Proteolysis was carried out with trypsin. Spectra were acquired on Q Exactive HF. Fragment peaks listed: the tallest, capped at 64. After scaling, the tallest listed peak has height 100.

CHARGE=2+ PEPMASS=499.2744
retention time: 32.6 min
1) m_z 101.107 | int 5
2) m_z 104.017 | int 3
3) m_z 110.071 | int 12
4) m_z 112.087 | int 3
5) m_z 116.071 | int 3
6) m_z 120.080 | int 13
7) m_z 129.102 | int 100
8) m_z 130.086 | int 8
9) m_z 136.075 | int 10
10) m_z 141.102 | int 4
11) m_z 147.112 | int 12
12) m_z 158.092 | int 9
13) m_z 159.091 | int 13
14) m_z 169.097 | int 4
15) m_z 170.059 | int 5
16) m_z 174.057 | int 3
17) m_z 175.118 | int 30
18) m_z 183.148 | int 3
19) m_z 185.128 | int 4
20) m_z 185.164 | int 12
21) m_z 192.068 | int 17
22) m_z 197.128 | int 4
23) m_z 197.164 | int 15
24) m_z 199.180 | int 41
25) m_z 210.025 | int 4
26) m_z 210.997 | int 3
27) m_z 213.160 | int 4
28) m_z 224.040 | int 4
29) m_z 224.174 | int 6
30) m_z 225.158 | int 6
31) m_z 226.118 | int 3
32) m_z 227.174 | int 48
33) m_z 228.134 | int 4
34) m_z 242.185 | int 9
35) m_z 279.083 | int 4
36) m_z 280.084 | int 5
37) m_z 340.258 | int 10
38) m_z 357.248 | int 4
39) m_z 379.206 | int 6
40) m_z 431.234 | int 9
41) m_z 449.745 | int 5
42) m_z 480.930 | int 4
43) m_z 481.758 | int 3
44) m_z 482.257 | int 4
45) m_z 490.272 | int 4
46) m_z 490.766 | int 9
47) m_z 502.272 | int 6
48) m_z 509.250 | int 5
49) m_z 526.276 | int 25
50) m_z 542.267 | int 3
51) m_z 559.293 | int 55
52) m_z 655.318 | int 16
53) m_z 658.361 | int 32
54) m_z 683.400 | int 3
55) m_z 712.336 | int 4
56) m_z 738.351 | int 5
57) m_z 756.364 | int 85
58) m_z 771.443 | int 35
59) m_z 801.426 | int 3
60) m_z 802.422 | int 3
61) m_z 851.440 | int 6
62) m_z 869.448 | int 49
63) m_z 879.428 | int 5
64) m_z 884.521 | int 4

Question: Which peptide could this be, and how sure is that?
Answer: KLTEFGFR (90%)

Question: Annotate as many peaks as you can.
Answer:
756.364 → y6
869.448 → y7
175.118 → y1
526.276 → y4
655.318 → y5
120.080 → Imm-F
490.766 → parent-NH3 2+
242.185 → b2
158.092 → y1-NH3
224.174 → b2-H2O
851.440 → y7-H2O
379.206 → y3
225.158 → b2-NH3
101.107 → a1
509.250 → y4-NH3
738.351 → y6-H2O
490.272 → parent-H2O 2+
112.087 → Imm-R-NH3